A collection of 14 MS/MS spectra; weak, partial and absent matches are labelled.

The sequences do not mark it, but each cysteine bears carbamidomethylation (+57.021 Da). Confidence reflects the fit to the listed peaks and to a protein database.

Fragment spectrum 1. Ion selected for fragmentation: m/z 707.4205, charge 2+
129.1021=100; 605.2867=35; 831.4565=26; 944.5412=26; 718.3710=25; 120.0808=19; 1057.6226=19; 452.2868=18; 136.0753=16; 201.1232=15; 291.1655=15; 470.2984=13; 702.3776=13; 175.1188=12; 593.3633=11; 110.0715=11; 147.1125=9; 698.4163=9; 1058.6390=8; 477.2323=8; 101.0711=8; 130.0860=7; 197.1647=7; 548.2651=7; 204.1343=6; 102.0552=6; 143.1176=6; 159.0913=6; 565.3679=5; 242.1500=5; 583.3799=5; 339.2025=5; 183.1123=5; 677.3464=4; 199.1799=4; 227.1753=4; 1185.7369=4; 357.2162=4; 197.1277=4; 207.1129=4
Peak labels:
102.0552	a1
129.1021	y1-H2O
130.0860	y1-NH3
147.1125	y1
199.1799	int LL-CO
201.1232	a2
204.1343	y2
227.1753	int LL
242.1500	int LGA
291.1655	y3
339.2025	b3-H2O
357.2162	b3
452.2868	b4-H2O
470.2984	b4
477.2323	y5
548.2651	y6
565.3679	b5-H2O
583.3799	b5
593.3633	y12 2+
605.2867	y7
698.4163	prec-H2O 2+
718.3710	y8
831.4565	y9
944.5412	y10
1057.6226	y11
Assignment: EVKLLLLGAGESGK (99%)
Order taken from the database: E1-V2, G10-E11

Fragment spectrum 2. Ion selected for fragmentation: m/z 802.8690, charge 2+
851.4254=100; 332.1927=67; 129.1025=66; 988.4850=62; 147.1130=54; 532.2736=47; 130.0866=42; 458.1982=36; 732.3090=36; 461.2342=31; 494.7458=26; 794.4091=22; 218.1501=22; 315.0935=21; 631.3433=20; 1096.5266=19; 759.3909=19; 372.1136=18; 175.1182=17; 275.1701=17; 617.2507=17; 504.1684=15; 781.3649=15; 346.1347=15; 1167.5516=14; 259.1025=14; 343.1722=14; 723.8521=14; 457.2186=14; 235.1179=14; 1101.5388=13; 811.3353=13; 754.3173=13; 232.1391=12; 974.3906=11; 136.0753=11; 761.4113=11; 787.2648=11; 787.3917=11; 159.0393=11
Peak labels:
129.1025	y1-H2O
130.0866	y1-NH3
136.0753	imm(Y)
147.1130	y1
159.0393	b1
218.1501	y2
259.1025	int SGN
275.1701	y3
315.0935	b3-H2O
332.1927	y4
346.1347	int SSGN
372.1136	b4-H2O
457.2186	int HGYV
461.2342	y5
494.7458	y10 2+
504.1684	b5
532.2736	y6
617.2507	b6
631.3433	y7
723.8521	y15 2+
754.3173	b7
794.4091	y8
811.3353	b8
851.4254	y9
974.3906	b9
988.4850	y10
Assignment: [Carbamyl]-DSSGNLHGYVAEGGAK (99%)
Order taken from the database: S2-N5

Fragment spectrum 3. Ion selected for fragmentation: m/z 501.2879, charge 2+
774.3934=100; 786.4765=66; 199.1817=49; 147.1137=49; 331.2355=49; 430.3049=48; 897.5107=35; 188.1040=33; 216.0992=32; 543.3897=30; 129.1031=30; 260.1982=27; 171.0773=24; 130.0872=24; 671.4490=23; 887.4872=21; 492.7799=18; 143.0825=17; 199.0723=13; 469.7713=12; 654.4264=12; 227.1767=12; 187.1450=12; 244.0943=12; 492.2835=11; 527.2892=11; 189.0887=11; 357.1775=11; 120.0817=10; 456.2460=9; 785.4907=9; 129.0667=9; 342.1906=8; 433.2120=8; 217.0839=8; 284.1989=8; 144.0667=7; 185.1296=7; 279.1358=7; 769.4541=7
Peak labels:
129.1031	y1-H2O
130.0872	y1-NH3
147.1137	y1
185.1296	int AI
188.1040	a2
189.0887	int TN[Deamidated]-CO
199.0723	b2-NH3
216.0992	b2
217.0839	int TN[Deamidated]
244.0943	int N[Deamidated]Q
260.1982	y2
284.1989	int IVA
331.2355	y3
357.1775	int N[Deamidated]QI
430.3049	y4
456.2460	int N[Deamidated]QIV
492.2835	prec-H2O 2+
492.7799	prec-NH3 2+
543.3897	y5
654.4264	y6-NH3
671.4490	y6
769.4541	y7-NH3
786.4765	y7
Assignment: NTN[Deamidated]QIVAIK (85%) or N[Deamidated]TNQIVAIK (10%)
Order taken from the database: N1-T2

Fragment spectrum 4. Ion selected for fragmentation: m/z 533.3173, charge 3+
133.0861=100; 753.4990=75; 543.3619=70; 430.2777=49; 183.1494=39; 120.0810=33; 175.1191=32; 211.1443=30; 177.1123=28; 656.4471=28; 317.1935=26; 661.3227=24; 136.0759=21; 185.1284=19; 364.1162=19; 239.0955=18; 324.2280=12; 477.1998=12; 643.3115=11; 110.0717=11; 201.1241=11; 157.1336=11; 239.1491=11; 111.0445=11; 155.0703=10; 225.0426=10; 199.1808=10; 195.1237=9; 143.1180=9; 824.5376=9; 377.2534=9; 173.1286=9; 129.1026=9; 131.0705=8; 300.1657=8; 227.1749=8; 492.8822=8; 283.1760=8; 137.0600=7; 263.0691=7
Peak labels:
157.1336	a2
175.1191	y1
183.1494	int PL-CO
185.1284	b2
199.1808	int LL-CO
211.1443	int PL
227.1749	int LL
263.0691	int M[Oxidation]D
300.1657	y3-NH3
317.1935	y3
324.2280	int PLL
364.1162	int TM[Oxidation]D
377.2534	y7 2+
430.2777	y4
477.1998	int LTM[Oxidation]D
543.3619	y5
643.3115	b6-H2O
656.4471	y6
661.3227	b6
753.4990	y7
824.5376	y8
Assignment: LALTM[Oxidation]DLAPLLLAAR (99%)
Order taken from the database: L1-A2, L3-D6

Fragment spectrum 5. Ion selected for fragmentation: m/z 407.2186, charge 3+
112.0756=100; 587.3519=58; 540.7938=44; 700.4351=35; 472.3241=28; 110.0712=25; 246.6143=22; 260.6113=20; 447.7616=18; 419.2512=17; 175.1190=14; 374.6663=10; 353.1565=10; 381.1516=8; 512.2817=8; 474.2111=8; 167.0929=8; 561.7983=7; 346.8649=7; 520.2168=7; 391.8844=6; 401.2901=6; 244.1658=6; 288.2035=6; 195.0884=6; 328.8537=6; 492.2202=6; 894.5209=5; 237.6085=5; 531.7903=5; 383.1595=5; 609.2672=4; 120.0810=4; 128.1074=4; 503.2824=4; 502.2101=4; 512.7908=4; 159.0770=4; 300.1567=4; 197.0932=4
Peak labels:
110.0712	imm(H)
112.0756	a1
167.0929	int GH-CO
175.1190	y1
195.0884	int GH
197.0932	b2
260.6113	b5 2+
288.2035	y2
300.1567	int LDA
374.6663	b7 2+
381.1516	int GEGH
383.1595	b4
401.2901	y3
419.2512	y7 2+
447.7616	y8 2+
472.3241	y4
492.2202	a5
502.2101	b5-H2O
503.2824	y9-H2O 2+
512.2817	y9 2+
520.2168	b5
531.7903	y10-H2O 2+
540.7938	y10 2+
587.3519	y5
700.4351	y6
894.5209	y8
Assignment: [Acetyl]-PGEGHLDALLR (99%)
Order taken from the database: none

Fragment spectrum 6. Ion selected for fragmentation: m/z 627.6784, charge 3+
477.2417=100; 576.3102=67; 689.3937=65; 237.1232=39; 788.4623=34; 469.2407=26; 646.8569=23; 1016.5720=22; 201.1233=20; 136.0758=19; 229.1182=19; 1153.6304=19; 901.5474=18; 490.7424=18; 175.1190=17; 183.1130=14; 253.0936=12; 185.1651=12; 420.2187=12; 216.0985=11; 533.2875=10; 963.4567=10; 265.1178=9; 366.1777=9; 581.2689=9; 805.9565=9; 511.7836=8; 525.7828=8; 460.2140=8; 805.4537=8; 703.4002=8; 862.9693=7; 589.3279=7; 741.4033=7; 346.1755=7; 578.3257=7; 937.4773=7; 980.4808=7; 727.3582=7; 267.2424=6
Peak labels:
175.1190	y1
201.1233	int DI-CO
216.0985	int SQ
229.1182	int DI
253.0936	int HD
346.1755	y3-NH3
366.1777	int IHD
420.2187	y4
460.2140	y5-NH3
469.2407	b4-H2O
477.2417	y5
490.7424	b8 2+
576.3102	y6
689.3937	y7
741.4033	y14 2+
788.4623	y8
805.4537	y15 2+
805.9565	y15 2+ M+1
862.9693	y16 2+
901.5474	y9
963.4567	b8-NH3
980.4808	b8
1016.5720	y10
1153.6304	y11
Assignment: [Carbamyl]-LDKSQIHDIVLVGGSTR (99%)
Order taken from the database: S4-I6, G14-T16

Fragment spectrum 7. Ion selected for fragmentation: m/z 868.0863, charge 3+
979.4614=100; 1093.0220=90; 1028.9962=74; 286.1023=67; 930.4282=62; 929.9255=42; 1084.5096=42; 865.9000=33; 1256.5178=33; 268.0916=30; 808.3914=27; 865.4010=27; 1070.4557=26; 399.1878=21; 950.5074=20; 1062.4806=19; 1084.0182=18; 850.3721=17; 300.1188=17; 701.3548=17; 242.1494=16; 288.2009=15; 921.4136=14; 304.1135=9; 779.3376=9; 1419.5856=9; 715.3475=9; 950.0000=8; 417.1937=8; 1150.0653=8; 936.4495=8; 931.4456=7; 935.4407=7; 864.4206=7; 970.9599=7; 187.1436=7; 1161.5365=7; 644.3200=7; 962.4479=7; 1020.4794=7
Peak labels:
242.1494	int IQ
286.1023	b3-H2O
304.1135	b3
399.1878	b4-H2O
417.1937	b4
644.3200	b6
715.3475	y12 2+
808.3914	y14 2+
865.4010	y15 2+
865.9000	y15 2+ M+1
921.4136	y16-NH3 2+
929.9255	y16 2+
930.4282	y16 2+ M+1
970.9599	y17-NH3 2+
979.4614	y17 2+
1020.4794	y18-NH3 2+
1028.9962	y18 2+
1084.0182	y19-H2O 2+
1084.5096	y19-NH3 2+
1093.0220	y19 2+
Assignment: DSTIQVVENGESSQGRFSVQMFR with an M+1 precursor (90%)
Order taken from the database: D1-T3, G10-E11, S12-R23

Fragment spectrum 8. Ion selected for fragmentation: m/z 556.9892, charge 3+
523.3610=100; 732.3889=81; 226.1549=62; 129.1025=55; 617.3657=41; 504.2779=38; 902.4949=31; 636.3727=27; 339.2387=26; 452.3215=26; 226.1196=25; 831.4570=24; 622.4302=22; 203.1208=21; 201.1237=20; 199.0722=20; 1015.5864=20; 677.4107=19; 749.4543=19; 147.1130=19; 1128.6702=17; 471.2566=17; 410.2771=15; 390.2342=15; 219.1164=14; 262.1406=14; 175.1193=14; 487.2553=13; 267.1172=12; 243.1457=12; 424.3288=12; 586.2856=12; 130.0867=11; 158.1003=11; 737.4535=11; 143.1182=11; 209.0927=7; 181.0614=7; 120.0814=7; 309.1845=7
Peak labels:
129.1025	y1-H2O
130.0867	y1-NH3
147.1130	y1
262.1406	y2
309.1845	y5 2+
390.2342	y3
471.2566	int DINK
487.2553	y4-NH3
504.2779	y4
617.3657	y5
732.3889	y6
831.4570	y7
902.4949	y8
1015.5864	y9
1128.6702	y10
Assignment: [Carbamyl]-AAGAARIIAVDINKDK (90%)
Order taken from the database: A1-R6

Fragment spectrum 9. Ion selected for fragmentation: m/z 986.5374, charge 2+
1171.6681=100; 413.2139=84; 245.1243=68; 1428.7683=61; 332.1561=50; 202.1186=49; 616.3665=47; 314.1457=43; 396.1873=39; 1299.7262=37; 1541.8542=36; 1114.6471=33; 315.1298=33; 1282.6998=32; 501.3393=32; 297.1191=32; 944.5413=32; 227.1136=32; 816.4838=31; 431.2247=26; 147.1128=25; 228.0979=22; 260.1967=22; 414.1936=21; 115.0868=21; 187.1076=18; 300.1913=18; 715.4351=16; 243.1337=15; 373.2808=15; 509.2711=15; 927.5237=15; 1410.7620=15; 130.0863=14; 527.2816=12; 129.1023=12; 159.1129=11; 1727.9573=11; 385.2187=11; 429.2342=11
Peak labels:
129.1023	y1-H2O
130.0863	y1-NH3
147.1128	y1
159.1129	int SV-CO
187.1076	int SV
227.1136	b2-H2O
228.0979	b2-NH3
243.1337	int IE
245.1243	b2
260.1967	y2
300.1913	int SVI
314.1457	b3-H2O
315.1298	b3-NH3
332.1561	b3
373.2808	y3
413.2139	b4-H2O
414.1936	b4-NH3
429.2342	int SVIE
431.2247	b4
501.3393	y4
527.2816	b5-NH3
616.3665	y5
715.4351	y6
816.4838	y7
944.5413	y8
1114.6471	y10
1171.6681	y11
1282.6998	y12-NH3
1299.7262	y12
1410.7620	y13-H2O
1428.7683	y13
1541.8542	y14
1727.9573	y16
Assignment: SR[Deamidated]SVIEQGGIQTVDQLIK (99%)
Order taken from the database: S1-R2, G9-I10

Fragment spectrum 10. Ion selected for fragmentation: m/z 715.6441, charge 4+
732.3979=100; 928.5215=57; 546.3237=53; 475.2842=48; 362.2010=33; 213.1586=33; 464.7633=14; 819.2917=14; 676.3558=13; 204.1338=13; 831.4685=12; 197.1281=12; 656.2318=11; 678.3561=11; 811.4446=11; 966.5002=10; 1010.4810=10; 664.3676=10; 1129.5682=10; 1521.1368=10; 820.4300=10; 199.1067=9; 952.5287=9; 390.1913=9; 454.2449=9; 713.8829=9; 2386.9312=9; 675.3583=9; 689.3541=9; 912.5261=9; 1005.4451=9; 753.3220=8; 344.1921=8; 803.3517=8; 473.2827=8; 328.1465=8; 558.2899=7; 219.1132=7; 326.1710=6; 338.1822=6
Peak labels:
197.1281	int PV
204.1338	y2
213.1586	b2
326.1710	int EPV
344.1921	y4-H2O
362.2010	y4
454.2449	int PVWA
464.7633	y9 2+
475.2842	y5
546.3237	y6
732.3979	y7
811.4446	b15-NH3 2+
831.4685	y8
928.5215	y9
Assignment: VIADNVKDWSKVVLAYEPVWAIGTGK with an M+1 precursor (85%)
Order taken from the database: V1-I2, A3-E17, G23-T24, G25-K26

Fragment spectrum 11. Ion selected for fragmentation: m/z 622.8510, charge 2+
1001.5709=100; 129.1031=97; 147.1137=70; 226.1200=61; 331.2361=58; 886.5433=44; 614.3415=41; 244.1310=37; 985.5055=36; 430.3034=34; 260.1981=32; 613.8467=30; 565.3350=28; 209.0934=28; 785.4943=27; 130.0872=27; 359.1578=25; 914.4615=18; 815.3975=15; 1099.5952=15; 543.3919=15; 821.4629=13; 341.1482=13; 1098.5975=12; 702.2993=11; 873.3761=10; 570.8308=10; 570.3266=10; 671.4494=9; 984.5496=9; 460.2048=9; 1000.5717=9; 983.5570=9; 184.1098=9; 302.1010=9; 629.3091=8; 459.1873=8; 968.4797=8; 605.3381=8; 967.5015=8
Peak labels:
129.1031	y1-H2O
130.0872	y1-NH3
147.1137	y1
226.1200	b2-H2O
244.1310	b2
260.1981	y2
331.2361	y3
341.1482	b3-H2O
359.1578	b3
430.3034	y4
459.1873	int N[Deamidated]TNQ
460.2048	b4
543.3919	y5
565.3350	y10 2+
613.8467	prec-H2O 2+
614.3415	prec-NH3 2+
671.4494	y6
785.4943	y7
815.3975	b7
886.5433	y8
914.4615	b8
967.5015	b9-H2O
968.4797	b9-NH3
983.5570	y9-H2O
984.5496	y9-NH3
985.5055	b9
1001.5709	y9
1098.5975	b10
1099.5952	b10 M+1
Assignment: DKN[Deamidated]TNQIVAIK (99%)
Order taken from the database: none

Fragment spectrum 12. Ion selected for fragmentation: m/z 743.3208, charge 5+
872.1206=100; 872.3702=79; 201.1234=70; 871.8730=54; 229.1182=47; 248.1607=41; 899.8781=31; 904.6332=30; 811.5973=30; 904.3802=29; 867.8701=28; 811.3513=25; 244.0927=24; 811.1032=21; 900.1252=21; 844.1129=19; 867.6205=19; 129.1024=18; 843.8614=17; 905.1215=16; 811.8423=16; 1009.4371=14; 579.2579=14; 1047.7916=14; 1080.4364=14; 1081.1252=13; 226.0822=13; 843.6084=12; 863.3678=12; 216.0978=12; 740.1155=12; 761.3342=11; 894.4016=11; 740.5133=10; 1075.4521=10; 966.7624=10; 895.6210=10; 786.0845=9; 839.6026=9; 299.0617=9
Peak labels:
129.1024	y1-H2O
201.1234	a2
229.1182	b2
248.1607	y2
579.2579	y5
761.3342	y20 3+
894.4016	y8
1009.4371	y9
1081.1252	y29 3+
Assignment: VENETDEGDKAQDGENEKNSEKEQDSEVSEDTK (60%)

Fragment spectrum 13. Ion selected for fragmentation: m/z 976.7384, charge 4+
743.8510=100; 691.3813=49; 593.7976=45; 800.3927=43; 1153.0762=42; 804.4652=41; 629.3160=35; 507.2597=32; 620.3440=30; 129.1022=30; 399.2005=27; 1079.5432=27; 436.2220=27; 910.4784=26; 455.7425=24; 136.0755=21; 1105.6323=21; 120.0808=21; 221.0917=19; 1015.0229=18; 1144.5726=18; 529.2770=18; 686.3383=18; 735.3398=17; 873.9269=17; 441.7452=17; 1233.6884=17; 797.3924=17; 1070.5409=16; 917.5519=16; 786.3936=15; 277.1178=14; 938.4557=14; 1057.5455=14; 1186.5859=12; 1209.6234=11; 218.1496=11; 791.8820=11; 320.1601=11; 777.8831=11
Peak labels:
120.0808	imm(F)
129.1022	y1-H2O
136.0755	imm(Y)
218.1496	y2
221.0917	b2
277.1178	int FE
320.1601	b3
399.2005	b7 2+
436.2220	y4
455.7425	b8 2+
507.2597	y5
529.2770	b9 2+
593.7976	b10 2+
620.3440	y6
629.3160	b11 2+
686.3383	b12 2+
691.3813	y7
735.3398	b13-NH3 2+
743.8510	b13 2+
791.8820	b14-NH3 2+
797.3924	b7
800.3927	b14 2+
804.4652	y8
873.9269	b15 2+
910.4784	b8
917.5519	y9
938.4557	b16 2+
1015.0229	y19 2+
1057.5455	b9
1070.5409	y20-H2O 2+
1079.5432	y20 2+
1105.6323	y11
1144.5726	y21-NH3 2+
1153.0762	y21 2+
1186.5859	b10
1209.6234	y22 2+
1233.6884	y12
Assignment: YGVKPHDIFEANDLFENTN[Deamidated]HTQVQSTLLALASMAK (45%) or YGVKPHDIFEANDLFEN[Deamidated]TNHTQVQSTLLALASMAK (25%) or YGVKPHDIFEANDLFENTNHTQ[Deamidated]VQSTLLALASMAK (25%)

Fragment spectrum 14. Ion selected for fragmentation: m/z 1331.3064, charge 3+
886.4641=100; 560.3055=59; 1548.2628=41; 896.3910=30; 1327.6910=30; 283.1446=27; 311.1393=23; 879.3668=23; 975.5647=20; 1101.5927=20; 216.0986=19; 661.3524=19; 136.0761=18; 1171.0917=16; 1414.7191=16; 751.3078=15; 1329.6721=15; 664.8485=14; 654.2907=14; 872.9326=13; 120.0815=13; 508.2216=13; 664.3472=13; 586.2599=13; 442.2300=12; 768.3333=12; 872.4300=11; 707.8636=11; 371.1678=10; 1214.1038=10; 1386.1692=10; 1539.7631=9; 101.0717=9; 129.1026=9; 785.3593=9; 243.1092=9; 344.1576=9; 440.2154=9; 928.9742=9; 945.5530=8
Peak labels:
101.0717	imm(Q)
120.0815	imm(F)
129.1026	y1-H2O
136.0761	imm(Y)
216.0986	int SQ
243.1092	int QN
283.1446	a2
311.1393	b2
344.1576	int SQQ
371.1678	int QQN
440.2154	int PNLD
442.2300	int PESK
508.2216	b4-H2O
560.3055	y5
654.2907	b5
661.3524	y6
664.3472	y12 2+
664.8485	y12 2+ M+1
707.8636	y13 2+
751.3078	b6-NH3
768.3333	b6
872.4300	y16 2+
872.9326	y16 2+ M+1
879.3668	b7-NH3
886.4641	y8
896.3910	b7
928.9742	y17 2+
1101.5927	y10
1214.1038	y23 2+
1327.6910	y12
1386.1692	y26 2+
1414.7191	y13
1548.2628	y29 2+
Assignment: FYSQQNQPNLDTQSGPESLLNSQSPESKPQTPSQTK with an M+1 precursor (90%)
Order taken from the database: F1-Y2, S3-Q5, P8-L10, D11-Q13, S14-L19, N21-Q23, P25-E26, S27-K28, P29-Q30, P32-K36

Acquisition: Sample from Homo sapiens. Proteolytic enzyme: trypsin. The method of fragmentation was HCD.